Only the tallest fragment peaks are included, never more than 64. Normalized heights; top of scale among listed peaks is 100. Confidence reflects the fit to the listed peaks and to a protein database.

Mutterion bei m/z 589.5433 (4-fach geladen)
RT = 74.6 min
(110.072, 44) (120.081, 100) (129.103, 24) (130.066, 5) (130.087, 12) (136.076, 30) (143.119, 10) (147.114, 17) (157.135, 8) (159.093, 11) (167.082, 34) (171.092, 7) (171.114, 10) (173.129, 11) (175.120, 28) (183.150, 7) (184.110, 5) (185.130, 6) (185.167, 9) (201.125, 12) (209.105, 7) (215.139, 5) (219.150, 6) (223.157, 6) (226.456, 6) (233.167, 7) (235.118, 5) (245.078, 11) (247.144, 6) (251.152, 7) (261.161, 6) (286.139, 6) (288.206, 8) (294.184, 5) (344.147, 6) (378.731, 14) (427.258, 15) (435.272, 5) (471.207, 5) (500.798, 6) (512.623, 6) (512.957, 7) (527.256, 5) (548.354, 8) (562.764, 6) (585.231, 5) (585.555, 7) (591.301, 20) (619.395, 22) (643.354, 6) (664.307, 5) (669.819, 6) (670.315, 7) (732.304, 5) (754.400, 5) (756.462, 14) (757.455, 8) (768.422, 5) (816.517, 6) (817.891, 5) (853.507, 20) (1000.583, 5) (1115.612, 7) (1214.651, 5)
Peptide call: [Gln->pyro-Glu]-QM[Oxidation]DEVFAHLAVDFPHALFLR
Probability correct: 99%
Lower-ranked matches: nothing close
Modified residues: cyclisation to pyroglutamate on the N-terminus and oxidation on M2; Molecular formula: C110H159N27O29S; Calculated mass: 2354.1518 Da; Cleavages seen: 12 of 19; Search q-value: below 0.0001; Residues whose order the peaks leave open: Q1-A7, H8-L9
Peak labels: 110.072 = H immonium, 120.081 = F immonium, 143.119 = int(AV-CO), 157.135 = int(LA-CO), 171.114 = int(AV), 175.120 = y(1)+, 185.130 = int(LA), 209.105 = int(AH), 219.150 = int(VF-CO), 223.157 = int(HL-CO), 233.167 = int(LF-CO), 245.078 = int(DE), 247.144 = int(VF), 251.152 = int(HL), 261.161 = int(LF), 286.139 = int(AVD), 288.206 = y(2)+, 344.147 = int(DEV), 378.731 = y(6)++, 427.258 = y(7)++, 435.272 = y(3)+, 500.798 = y(8)++, 512.623 = y(13)+++, 512.957 = y(13)+++ isotope, 548.354 = y(4)+, 619.395 = y(5)+, 643.354 = y(11)++, 756.462 = y(6)+, 768.422 = y(13)++, 853.507 = y(7)+, 1000.583 = y(8)+, 1115.612 = y(9)+, 1214.651 = y(10)+

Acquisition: Proteins were subjected to digestion with trypsin. The fragmentation method was HCD.